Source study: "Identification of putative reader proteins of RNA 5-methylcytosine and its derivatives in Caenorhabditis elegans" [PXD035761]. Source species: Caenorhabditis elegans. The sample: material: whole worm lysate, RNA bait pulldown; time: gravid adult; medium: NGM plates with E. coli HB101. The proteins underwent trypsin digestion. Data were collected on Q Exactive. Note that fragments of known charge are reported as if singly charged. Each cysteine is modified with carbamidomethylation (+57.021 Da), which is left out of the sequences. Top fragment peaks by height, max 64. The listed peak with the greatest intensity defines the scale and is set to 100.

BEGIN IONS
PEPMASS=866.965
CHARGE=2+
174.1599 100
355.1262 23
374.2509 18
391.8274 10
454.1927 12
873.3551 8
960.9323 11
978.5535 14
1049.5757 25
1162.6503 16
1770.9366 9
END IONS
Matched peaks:
355.1262  b3-H2O
374.2509  y3
454.1927  b4-H2O
978.5535  y9
1049.5757  y10
1162.6503  y11
Peptide call: EQDVVIAFASALN(+0.98)ARK
Certainty: highly likely, 90%
Modified residues: deamidation on N13; Formula: C76H125N21O25; Explained intensity: 44%; Backbone bonds with an ion: 4 of 15; Species: Caenorhabditis elegans